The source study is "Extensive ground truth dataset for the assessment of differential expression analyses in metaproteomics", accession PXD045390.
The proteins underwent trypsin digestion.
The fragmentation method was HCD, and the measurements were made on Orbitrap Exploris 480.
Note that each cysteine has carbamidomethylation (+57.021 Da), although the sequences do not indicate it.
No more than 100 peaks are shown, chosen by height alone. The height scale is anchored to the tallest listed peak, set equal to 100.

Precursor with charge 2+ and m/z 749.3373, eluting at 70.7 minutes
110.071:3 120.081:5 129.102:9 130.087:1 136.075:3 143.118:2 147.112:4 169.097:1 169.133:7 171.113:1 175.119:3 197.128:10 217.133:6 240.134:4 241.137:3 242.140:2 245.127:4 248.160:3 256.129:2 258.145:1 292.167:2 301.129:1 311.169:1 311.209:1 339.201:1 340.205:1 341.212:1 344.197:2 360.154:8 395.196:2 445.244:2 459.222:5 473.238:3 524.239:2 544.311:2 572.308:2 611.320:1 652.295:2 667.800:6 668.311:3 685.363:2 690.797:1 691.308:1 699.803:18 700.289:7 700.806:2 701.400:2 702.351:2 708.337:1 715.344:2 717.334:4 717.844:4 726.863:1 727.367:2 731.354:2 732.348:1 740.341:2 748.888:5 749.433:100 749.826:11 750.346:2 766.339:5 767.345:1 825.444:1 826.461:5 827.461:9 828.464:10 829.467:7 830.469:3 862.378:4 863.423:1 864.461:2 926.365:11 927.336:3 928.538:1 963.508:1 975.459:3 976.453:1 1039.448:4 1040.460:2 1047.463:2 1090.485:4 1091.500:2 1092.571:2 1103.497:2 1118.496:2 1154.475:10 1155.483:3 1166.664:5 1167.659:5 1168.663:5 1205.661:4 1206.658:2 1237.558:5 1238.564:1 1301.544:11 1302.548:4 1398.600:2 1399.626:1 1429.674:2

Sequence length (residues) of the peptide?
The peptide has 12 residues.

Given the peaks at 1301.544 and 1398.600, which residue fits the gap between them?
A difference of 97.056 is observed; it matches proline (P), residue mass 97.053.

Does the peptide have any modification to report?
Yes, report oxidation on M10.

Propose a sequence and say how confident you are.
VPFDICNQEM(ox)TK (prob. 99%)

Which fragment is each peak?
[(120.081, "immonium F"), (129.102, "y1-H2O"), (130.087, "y1-NH3"), (147.112, "y1"), (169.133, "a2"), (197.128, "b2"), (248.160, "y2"), (344.197, "b3"), (360.154, "internal-PFD"), (395.196, "y3"), (459.222, "b4"), (473.238, "internal-PFDI"), (524.239, "y4"), (544.311, "a5"), (572.308, "b5"), (652.295, "y5"), (667.800, "y11-CH4SO^2"), (690.797, "y11-H2O^2"), (699.803, "y11^2"), (717.334, "p-CH4SO^2"), (740.341, "p-H2O^2"), (766.339, "y6"), (767.345, "y6 isotope"), (926.365, "y7"), (975.459, "y8-CH4SO"), (1039.448, "y8"), (1040.460, "y8 isotope"), (1090.485, "y9-CH4SO"), (1154.475, "y9"), (1155.483, "y9 isotope"), (1301.544, "y10"), (1302.548, "y10 isotope"), (1398.600, "y11")]

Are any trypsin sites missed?
The peptide contains none.

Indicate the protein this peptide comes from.
DNA-directed RNA polymerase subunit beta' (rpoC, Q1MIE8, Rhizobium johnstonii), residues 587 to 598 (shared; other genes: 1).

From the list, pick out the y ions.
y1, y2, y3, y4, y5, y6, y7, y8, y9, y10 and y11.

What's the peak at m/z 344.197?
That peak, m/z 344.197, is b3: the first 3 residues (VPF), charge 1+.